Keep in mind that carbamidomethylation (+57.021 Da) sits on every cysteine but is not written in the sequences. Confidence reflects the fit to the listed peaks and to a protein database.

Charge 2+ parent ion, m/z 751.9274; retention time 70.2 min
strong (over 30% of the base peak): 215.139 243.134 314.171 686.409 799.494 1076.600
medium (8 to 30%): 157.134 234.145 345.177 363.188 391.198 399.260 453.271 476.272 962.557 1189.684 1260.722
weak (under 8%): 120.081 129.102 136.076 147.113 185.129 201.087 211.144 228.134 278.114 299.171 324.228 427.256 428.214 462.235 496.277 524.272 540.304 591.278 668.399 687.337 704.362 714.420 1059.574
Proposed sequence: IEAINYLPLIESK
Certainty: secure, 99%
Also possible: none
Modifications: none; Chemical formula: C70H115N15O21; Backbone bonds with an ion: 10 of 12; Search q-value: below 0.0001; From protein: Transcription termination factor Rho (rho, A0AA86AJW6); Neutral mass: 1501.840 Da
Marked peaks: 686.409: y6; 314.171: b3; 243.134: b2; 1076.600: y9; 799.494: y7; 215.139: a2; 962.557: y8; 1260.722: y11; 1189.684: y10; 157.134: internal AI-CO; 391.198: internal INY; 363.188: y3; 453.271: internal PLIE; 399.260: a4; 476.272: y4; 234.145: y2; 345.177: y3-H2O; 299.171: internal AIN; 129.102: y1-H2O; 524.272: b5-NH3; 462.235: internal AINY; 324.228: internal LPL; 704.362: b6; 201.087: internal EA; 278.114: internal NY; 185.129: internal AI; 228.134: internal IN; 211.144: internal LP; 136.076: imm(Y); 668.399: y6-H2O; 147.113: y1; 427.256: b4; 687.337: b6-NH3; 428.214: internal EAIN; 1059.574: y9-NH3; 540.304: internal PLIES

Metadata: The study's record names Sulfurospirillum multivorans and Sulfurospirillum cavolei NBRC 109482. Recorded for this sample: material: cells; extract: crude extract, short SDS gel cleanup. For digestion, trypsin was used. Fragmentation: HCD; instrument: Orbitrap Fusion.